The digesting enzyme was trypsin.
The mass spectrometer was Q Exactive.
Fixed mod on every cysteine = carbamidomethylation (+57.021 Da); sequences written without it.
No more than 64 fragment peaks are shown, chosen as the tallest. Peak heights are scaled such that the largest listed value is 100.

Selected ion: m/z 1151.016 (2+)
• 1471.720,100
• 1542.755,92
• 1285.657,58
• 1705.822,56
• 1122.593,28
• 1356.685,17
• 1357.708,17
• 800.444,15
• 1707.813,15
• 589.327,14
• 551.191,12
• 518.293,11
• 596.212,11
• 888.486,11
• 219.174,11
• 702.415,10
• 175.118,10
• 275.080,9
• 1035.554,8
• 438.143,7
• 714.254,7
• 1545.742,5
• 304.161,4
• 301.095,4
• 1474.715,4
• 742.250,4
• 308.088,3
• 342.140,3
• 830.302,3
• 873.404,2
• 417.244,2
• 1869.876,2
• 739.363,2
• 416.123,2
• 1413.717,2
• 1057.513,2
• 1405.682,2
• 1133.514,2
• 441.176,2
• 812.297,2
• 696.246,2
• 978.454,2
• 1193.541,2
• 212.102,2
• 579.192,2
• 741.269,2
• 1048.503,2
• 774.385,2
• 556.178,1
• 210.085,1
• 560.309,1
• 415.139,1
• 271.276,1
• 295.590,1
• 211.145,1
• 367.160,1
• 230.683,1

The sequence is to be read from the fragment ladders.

Precursor m/z = 1151.016, charge = 2+, neutral mass = 2300.017 Da.

y series (read from the C-terminus; start 19.018, water plus a proton):
y1 175.118: +156.100 = R
y2 304.161: +129.043 = E
y3 417.244: +113.083 = L/I
y4 518.293: +101.049 = T
y5 589.327: +71.034 = A
y6 702.415: +113.088 = L/I
y7 888.486: +186.071 = W
y8 1035.554: +147.068 = F
y9 1122.593: +87.039 = S
y10 1285.657: +163.064 = Y
y11 1356.685: +71.028 = A
y12 1471.720: +115.035 = maybe D
y13 1542.755: +71.035 = A
y14 1705.822: +163.067 = Y
Last y ion to MH+: 595.20 = a gap that this step does not resolve

b-ion ladder, read starting at the N-terminus, from a single proton (1.007):
b? 596.212: +595.205 = a gap that this step does not resolve
b? 830.302: +234.090 = a mass that would fit A + Y, or F + S

These singly charged ions give only part of the sequence: (595.205 Da)YA(115.035 Da)AYSFWLATLER. L = Leu or Ile.

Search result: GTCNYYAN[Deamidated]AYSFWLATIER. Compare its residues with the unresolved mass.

595.205 = GTC[Carbamidomethyl]NY (calculated 595.206)
115.035 = N[Deamidated] (calculated 115.027)
The peptide's calculated mass is 2300.021 Da.

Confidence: 0.99
Peak annotations: y1 at 175.118, int. CN at 275.080, b3-H2O at 301.095, y2 at 304.161, b4-H2O at 415.139, b4-NH3 at 416.123, y3 at 417.244, int. CNY at 438.143, int. NYY at 441.176, y4 at 518.293, b5-NH3 at 579.192, y5 at 589.327, b5 at 596.212, y6 at 702.415, b6-H2O at 741.269, b6-NH3 at 742.250, b7-H2O at 812.297, b7 at 830.302, y7 at 888.486, y8 at 1035.554, y9 at 1122.593, y10 at 1285.657, y11 at 1356.685, y12 at 1471.720, y13 at 1542.755, y14 at 1705.822